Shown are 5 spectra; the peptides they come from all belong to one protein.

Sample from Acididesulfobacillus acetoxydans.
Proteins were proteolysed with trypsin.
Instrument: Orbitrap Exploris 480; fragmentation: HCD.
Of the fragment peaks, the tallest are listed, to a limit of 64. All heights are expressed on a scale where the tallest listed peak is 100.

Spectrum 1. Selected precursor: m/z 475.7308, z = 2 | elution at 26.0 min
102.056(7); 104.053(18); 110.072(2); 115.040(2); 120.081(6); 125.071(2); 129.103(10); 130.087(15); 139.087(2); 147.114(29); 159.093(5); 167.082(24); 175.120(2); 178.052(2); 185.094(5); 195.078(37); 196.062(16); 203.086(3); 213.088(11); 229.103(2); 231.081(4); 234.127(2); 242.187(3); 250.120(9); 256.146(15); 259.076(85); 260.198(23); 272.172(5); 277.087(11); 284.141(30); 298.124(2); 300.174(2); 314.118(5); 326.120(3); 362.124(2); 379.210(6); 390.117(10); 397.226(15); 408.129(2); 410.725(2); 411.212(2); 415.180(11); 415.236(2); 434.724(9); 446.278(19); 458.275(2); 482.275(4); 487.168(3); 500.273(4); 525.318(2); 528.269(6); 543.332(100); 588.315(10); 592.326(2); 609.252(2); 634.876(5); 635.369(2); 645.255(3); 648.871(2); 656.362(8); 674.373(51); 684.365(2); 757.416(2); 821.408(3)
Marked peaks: y1 at 147.11, y2 at 260.20, y3 at 446.28, y4 at 543.33, y4++ at 272.17, y5 at 674.37, y6 at 821.41, y6++ at 411.21, b2 at 277.09, b3 at 408.13, y1-H2O at 129.10, y1-NH3 at 130.09, y2-H2O at 242.19, y4-H2O at 525.32, y6-CH4SO at 757.42, y6-CH4SO++ at 379.21, b2-CH4SO at 213.09, b2-H2O at 259.08, b3-H2O at 390.12, b4-H2O at 487.17, a1 at 102.06, internal-MP at 229.10, internal-PW-CO at 256.15, internal-PW at 284.14, internal-WL at 300.17, internal-PWL at 397.23, internal-MPW at 415.18, internal-MPWL at 528.27, imm M at 104.05, imm W at 159.09
Matches:
1. EM[Oxidation]MPWLK, 99%

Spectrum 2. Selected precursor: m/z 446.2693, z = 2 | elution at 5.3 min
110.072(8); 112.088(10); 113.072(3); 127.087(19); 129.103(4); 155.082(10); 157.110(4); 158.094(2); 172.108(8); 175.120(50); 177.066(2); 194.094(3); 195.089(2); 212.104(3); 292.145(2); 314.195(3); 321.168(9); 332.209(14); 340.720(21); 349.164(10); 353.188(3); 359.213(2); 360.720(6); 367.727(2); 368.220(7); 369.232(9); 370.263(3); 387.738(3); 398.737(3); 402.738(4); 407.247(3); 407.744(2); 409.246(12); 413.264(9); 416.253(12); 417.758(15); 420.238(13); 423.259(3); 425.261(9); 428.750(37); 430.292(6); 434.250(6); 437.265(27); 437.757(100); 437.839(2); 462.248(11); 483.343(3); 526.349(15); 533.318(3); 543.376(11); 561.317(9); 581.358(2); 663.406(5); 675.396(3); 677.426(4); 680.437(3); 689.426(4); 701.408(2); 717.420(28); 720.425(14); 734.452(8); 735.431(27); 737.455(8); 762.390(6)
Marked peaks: y1 at 175.12, y3 at 430.29, y4 at 543.38, y5 at 680.44, y5++ at 340.72, y6 at 737.46, y6++ at 369.23, y7++ at 417.76, b2 at 155.08, b3 at 212.10, b4 at 349.16, b5 at 462.25, b6 at 561.32, b7 at 717.42, b7++ at 359.21, y1-H2O at 157.11, y1-NH3 at 158.09, y2-NH3 at 314.20, y3-NH3 at 413.26, y4-NH3 at 526.35, y5-NH3 at 663.41, y5-NH3++ at 332.21, y6-NH3 at 720.43, y6-NH3++ at 360.72, y7-NH3++ at 409.25, b3-H2O at 194.09, a2 at 127.09, a4 at 321.17, a5 at 434.25, a7 at 689.43, parent-H2O++ at 437.27, parent-NH3++ at 437.76, internal-GH at 195.09, internal-PGH at 292.15, imm H at 110.07, imm R-NH3 at 112.09
Matches:
1. GPGHLVRR, 99%

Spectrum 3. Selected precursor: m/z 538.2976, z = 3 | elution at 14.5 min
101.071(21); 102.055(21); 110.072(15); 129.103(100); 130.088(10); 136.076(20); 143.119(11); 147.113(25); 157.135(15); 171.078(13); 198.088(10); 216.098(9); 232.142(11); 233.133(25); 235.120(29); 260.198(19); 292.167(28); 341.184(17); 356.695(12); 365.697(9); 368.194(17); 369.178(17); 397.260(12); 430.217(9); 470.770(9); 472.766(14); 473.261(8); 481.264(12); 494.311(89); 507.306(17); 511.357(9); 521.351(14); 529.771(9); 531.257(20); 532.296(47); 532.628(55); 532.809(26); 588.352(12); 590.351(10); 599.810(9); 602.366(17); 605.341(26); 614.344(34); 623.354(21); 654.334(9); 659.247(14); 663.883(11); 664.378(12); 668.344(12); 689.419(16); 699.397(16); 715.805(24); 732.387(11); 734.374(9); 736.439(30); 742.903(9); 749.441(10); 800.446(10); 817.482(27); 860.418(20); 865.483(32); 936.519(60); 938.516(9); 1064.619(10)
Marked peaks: y1 at 147.11, y2 at 260.20, y3 at 397.26, y4 at 494.31, y5 at 623.35, y6 at 736.44, y7 at 865.48, y8 at 936.52, y9 at 1064.62, y9++ at 532.81, y10++ at 614.34, y11++ at 663.88, y12++ at 699.40, b2 at 216.10, y1-H2O at 129.10, y1-NH3 at 130.09, y5-H2O at 605.34, b2-H2O at 198.09, b4-H2O at 368.19, b4-NH3 at 369.18, b5-H2O at 531.26, b7-H2O++ at 365.70, b8-NH3 at 860.42, b8-H2O++ at 430.22, b11-H2O++ at 599.81, b12-H2O++ at 668.34, a1 at 101.07, parent-H2O+++ at 532.30, parent-NH3+++ at 532.63, internal-PH at 235.12, internal-YK at 292.17, imm E at 102.06, imm H at 110.07, imm Y at 136.08, y11++ 13C at 664.38
Matches:
1. QSAVYKAEIEPHLK, 99%

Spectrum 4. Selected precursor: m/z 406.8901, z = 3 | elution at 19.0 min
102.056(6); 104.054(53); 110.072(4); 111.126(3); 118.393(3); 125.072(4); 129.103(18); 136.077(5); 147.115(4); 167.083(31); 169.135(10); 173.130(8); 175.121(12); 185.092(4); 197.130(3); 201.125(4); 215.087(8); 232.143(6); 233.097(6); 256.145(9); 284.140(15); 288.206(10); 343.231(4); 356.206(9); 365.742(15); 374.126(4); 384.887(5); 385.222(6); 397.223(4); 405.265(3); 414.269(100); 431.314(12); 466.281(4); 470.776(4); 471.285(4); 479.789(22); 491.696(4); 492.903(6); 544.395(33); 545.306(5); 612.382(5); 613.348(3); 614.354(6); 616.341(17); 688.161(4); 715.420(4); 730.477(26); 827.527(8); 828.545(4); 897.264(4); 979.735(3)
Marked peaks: y1 at 175.12, y3 at 431.31, y4 at 544.40, y5 at 730.48, y5++ at 365.74, y6 at 827.53, y6++ at 414.27, y7++ at 479.79, y8++ at 545.31, b3-H2O at 374.13, a1 at 102.06, a2 at 233.10, internal-PW-CO at 256.15, internal-PW at 284.14, internal-PWL at 397.22, imm M at 104.05
Matches:
1. EMMPWLKKR, 99%

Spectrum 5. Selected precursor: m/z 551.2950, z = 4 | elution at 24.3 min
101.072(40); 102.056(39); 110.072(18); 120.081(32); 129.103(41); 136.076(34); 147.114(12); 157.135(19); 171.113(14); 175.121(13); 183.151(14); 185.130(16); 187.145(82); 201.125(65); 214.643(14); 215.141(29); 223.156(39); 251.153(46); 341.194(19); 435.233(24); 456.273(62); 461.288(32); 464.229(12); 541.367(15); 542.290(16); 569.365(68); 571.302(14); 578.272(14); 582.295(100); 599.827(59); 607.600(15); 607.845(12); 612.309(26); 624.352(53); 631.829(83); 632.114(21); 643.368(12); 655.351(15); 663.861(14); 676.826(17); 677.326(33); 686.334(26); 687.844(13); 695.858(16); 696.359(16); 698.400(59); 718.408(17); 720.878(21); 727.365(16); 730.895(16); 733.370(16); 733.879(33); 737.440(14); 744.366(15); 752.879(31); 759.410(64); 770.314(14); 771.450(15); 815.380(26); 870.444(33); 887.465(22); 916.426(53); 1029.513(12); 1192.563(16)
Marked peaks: y1 at 175.12, y4 at 464.23, y5 at 578.27, y10++ at 582.30, y11++ at 631.83, y12++ at 695.86, y13++ at 752.88, b3 at 456.27, b4 at 569.37, b5 at 698.40, b10++ at 655.35, b13+++ at 542.29, y11-CH4SO++ at 599.83, y12-CH4SO++ at 663.86, y13-CH4SO++ at 720.88, y13-NH3++ at 744.37, b5-NH3++ at 341.19, b12-NH3++ at 730.90, a4 at 541.37, imm Q at 101.07, imm E at 102.06, imm F at 120.08, y12++ 13C at 696.36
Matches:
1. RWLLENQVNRPAFNAM[Oxidation]AR, 99%
Apparently also in the isolation window: HIPIYLTEDMVGHK/3 at m/z 551.62, with y1 at 147.11, b2 at 251.15, b4 at 461.29, y5 at 571.30, b5 at 624.35, y6 at 686.33, b6 at 737.44, y7 at 815.38, y8 at 916.43, y9 at 1029.51

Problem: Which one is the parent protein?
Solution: Ketol-acid reductoisomerase (NADP(+)) (ilvC, A0A8S0XBV1).

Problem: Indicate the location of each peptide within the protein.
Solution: QSAVYKAEIEPHLK (86-99), GPGHLVRR (132-139), RWLLENQVNRPAFNAMAR (290-307), EMMPWLK (323-329), EMMPWLKKR (323-331).

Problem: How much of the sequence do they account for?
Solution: The protein has 333 residues and they cover 49 of them (15%).